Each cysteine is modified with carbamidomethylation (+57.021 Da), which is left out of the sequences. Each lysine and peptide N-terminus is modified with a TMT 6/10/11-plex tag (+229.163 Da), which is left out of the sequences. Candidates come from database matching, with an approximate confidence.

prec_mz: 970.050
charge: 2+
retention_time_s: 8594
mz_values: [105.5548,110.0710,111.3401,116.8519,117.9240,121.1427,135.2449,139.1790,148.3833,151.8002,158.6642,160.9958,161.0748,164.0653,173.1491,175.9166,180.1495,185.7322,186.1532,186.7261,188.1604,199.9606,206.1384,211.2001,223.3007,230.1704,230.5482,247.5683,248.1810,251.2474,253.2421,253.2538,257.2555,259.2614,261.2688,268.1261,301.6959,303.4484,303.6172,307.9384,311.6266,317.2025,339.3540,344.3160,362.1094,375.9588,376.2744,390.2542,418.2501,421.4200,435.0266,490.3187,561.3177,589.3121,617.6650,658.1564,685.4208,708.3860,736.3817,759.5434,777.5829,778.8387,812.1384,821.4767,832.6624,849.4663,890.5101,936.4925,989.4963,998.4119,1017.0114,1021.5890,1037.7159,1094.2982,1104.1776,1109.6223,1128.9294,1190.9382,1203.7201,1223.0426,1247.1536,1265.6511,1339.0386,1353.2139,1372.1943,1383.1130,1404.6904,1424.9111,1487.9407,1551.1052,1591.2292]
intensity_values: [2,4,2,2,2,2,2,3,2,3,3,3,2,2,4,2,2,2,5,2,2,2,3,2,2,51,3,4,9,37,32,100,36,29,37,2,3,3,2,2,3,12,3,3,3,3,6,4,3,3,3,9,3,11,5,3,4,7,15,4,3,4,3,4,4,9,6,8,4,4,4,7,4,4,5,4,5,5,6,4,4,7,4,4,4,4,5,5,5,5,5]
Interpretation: STGNFLSLSEAINK, 0.90
Monoisotopic mass: 1938.0828 Da | Cleavages seen: 10 of 13 | Taxon: Mytilus galloprovincialis | Observed mass: 1938.085 Da | Residues the ladder does not order: G3-N4, S9-E10, A11-I12
Peak labels: tag ion = 230.1704 | b(1) = 317.2025 | y(1) = 376.2744 | a(2) = 390.2542 | b(2) = 418.2501 | y(2) = 490.3187 | a(4) = 561.3177 | b(4) = 589.3121 | a(5) = 708.3860 | b(5) = 736.3817 | b(6) = 849.4663 | y(6) = 890.5101 | b(7) = 936.4925 | y(9) = 1203.7201 | b(10) = 1265.6511

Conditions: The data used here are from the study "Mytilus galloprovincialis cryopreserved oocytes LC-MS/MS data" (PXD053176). Sample source (organism): Mytilus galloprovincialis. The sample: material: oocytes; multiplexed conditions: seawater control, DMSO 1.5 M, ethylene glycol 1.5 M, each cryoprotectant with flash freezing or monitored slow freezing; fraction: 6. The digestion used trypsin. Acquired on LTQ Orbitrap Elite.